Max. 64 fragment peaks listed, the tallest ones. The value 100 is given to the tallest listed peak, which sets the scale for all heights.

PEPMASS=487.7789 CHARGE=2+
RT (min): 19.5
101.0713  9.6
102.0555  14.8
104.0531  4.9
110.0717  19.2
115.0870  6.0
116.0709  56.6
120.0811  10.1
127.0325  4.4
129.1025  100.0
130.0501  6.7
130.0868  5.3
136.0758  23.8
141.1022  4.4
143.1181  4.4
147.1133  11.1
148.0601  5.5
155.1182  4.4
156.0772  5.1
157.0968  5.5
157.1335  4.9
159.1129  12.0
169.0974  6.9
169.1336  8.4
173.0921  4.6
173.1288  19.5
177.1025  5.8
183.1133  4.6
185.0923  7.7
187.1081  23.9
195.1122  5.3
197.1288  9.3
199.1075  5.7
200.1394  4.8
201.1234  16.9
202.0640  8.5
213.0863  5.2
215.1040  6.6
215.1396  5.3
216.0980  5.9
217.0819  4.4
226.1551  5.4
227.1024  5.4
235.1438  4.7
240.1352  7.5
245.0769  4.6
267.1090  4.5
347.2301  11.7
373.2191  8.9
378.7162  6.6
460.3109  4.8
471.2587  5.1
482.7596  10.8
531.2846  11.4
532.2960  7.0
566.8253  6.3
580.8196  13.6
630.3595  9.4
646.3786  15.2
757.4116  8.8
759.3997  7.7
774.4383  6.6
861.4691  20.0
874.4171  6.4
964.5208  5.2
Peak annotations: y1 +K 147.11; y3 +TV 347.23; y4 +I 460.31; y6 +GE 646.38; y7 +Q 774.44; y8 +S 861.47; b2 +IS 201.12; y1-H2O 129.10; y1-NH3 130.09; y7-NH3 757.41; y7-H2O++ 378.72; b2-H2O 183.11; a2 173.13; imm(Q) 101.07; imm(E) 102.06
Assignment: ISQGEITVK
ID confidence: firm
Next best: -
Theoretical neutral mass: 973.5444 Da
Precursor error: -1.2 ppm
Intensity explained: 38%
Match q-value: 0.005
Neutral mass: 973.543 Da

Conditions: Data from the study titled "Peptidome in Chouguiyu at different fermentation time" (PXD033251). organism=Siniperca chuatsi. Experimental condition: material: fermented fish (Chouguiyu); treatment: spontaneous fermentation; time: 8 days fermentation; extract: peptide extract (0.01 M HCl, ethanol deproteinised). The experiment did not involve protease digestion of the sample. Peptides were fragmented with HCD and the spectra were recorded on Q Exactive HF.